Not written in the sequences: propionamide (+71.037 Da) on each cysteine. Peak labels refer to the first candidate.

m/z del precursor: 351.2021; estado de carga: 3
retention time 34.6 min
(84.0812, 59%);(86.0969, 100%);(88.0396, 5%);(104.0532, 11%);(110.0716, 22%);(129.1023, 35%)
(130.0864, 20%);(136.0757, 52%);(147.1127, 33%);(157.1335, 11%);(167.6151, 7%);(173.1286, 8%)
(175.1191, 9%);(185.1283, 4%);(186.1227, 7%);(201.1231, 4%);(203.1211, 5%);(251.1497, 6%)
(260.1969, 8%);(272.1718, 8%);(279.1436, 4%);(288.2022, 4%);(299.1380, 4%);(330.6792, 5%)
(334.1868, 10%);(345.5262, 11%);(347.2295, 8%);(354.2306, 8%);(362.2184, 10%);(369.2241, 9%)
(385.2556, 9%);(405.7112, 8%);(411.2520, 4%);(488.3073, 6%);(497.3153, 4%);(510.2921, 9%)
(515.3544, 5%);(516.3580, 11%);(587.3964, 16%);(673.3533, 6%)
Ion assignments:
147.1127 → y1 +K
260.1969 → y2 +I
347.2295 → y3 +S
510.2921 → y4 +Y
673.3533 → y5 +Y
405.7112 → y6++ +H
129.1023 → y1-H2O
130.0864 → y1-NH3
362.2184 → b3-NH3
345.5262 → prec-NH3+++
173.1286 → int. SI-CO
201.1231 → int. SI
251.1497 → int. IH
84.0812 → imm(K-NH3)
86.0969 → imm(L/I)
110.0716 → imm(H)
136.0757 → imm(Y)
Hits:
#1 KIHYYSIK (high, 99%)
Calculated monoisotopic mass: 1050.5862 Da; Mass error: -1.7 ppm; Cleavages seen: 6 of 7; Organism: Bos taurus; Measured neutral mass: 1050.584 Da

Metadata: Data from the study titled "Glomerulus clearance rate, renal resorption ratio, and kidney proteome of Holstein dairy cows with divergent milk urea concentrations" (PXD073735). Sample: Bos taurus. The digestion used trypsin. The peptides were measured on Q Exactive HF.